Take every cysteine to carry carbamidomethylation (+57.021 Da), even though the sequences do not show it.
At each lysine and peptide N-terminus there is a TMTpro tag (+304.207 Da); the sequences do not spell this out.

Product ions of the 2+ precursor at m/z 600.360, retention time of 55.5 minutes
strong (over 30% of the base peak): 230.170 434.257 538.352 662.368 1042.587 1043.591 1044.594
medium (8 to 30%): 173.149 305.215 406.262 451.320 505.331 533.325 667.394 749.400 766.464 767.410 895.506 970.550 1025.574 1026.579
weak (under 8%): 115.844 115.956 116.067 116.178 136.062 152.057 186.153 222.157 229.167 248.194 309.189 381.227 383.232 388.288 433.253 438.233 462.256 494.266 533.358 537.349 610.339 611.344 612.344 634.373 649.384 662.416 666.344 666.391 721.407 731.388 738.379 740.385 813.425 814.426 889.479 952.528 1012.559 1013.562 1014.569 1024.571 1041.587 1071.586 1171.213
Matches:
* EVELHLR (prob. 0.50)
Observed mass: 1198.705 Da
Ion assignments: 305.215 = whole tag, 406.262 = a1, 434.257 = b1, 505.331 = a2, 533.325 = b2, 538.352 = y4, 634.373 = a3, 649.384 = y5-H2O, 662.368 = b3, 667.394 = y5, 766.464 = y6

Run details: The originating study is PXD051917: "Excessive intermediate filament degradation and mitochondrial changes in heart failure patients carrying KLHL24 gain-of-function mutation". The sample was taken from Homo sapiens. enzyme=trypsin. The measurements used Orbitrap Exploris 480 as the mass spectrometer and HCD for fragmentation.